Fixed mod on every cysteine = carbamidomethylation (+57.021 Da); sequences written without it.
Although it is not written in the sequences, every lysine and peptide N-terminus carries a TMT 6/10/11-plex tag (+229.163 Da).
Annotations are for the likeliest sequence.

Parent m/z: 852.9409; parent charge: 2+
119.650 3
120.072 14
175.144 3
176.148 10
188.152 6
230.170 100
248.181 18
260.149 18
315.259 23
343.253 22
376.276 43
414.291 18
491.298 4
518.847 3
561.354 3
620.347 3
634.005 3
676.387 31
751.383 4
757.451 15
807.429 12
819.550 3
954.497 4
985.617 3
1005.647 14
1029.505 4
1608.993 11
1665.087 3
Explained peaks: 376.276 -> y1, 491.298 -> y2, 620.347 -> y3, 751.383 -> y4, 1029.505 -> y6, 343.253 -> b1, 414.291 -> b2, 561.354 -> b3, 676.387 -> b4, 807.429 -> b5, 954.497 -> b6, 315.259 -> a1, 230.170 -> intact tag
Best match: IAFDMFMEDK, probability 99%
Mods: only the fixed ones; Elemental formula: C72[13C]8H123N13[15N]2O21S2; Calculated mass: 1703.8668 Da; Precursor mass error: +0.2 ppm; Intensity explained: 68%; Taxon: Homo sapiens

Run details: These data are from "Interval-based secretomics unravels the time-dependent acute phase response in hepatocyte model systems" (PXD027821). Species sampled: Homo sapiens. The study measures time-resolved protein secretion of the hepatocyte cell lines HepG2 and HepaRG after acute-phase stimulation with IL1b or IL6, using short serum-free collection windows over several days. It also tests ADAM and matrix metalloprotease inhibitors, such as TAPI-0, for their effect on cell surface shedding. Samples were multiplexed with TMT labels. Sample conditions: material: secretome (cell culture supernatant). The peptides come from proteins digested with trypsin. The spectra were recorded on Q Exactive.